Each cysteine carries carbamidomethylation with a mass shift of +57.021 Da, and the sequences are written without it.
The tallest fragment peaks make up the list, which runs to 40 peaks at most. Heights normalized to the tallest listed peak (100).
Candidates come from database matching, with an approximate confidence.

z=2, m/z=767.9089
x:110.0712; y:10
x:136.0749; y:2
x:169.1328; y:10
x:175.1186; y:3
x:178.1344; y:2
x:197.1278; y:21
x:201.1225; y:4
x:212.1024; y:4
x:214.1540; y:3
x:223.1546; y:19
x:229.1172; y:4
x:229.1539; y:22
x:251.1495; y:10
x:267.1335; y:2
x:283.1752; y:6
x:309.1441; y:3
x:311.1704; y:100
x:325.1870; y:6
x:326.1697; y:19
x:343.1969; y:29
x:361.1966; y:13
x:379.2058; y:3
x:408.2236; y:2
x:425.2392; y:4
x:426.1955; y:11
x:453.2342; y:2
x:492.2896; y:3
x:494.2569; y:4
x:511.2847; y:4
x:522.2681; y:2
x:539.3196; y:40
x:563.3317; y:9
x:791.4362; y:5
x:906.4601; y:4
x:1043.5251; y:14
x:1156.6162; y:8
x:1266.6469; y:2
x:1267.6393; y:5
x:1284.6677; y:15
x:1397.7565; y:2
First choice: HIQLHDLDFQIR, probability 0.99
PTMs: none
Calculated monoisotopic mass: 1533.8052 Da
Precursor error: -1.3 ppm
Share of listed intensity explained: 30%
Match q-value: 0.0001
Measured neutral mass: 1533.803 Da
Order not fixed by the main ion series: L7-D8, F9-I11
Explained peaks:
| m/z | ion |
|---|---|
| 175.1186 | y1 |
| 563.3317 | y4 |
| 791.4362 | y6 |
| 906.4601 | y7 |
| 1043.5251 | y8 |
| 522.2681 | y8++ |
| 1156.6162 | y9 |
| 1284.6677 | y10 |
| 1397.7565 | y11 |
| 251.1495 | b2 |
| 379.2058 | b3 |
| 492.2896 | b4 |
| 1266.6469 | y10-H2O |
| 1267.6393 | y10-NH3 |
| 361.1966 | b3-H2O |
| 223.1546 | a2 |
| 110.0712 | imm(H) |

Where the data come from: Proteolysis was carried out with trypsin. Measured on Q Exactive Plus.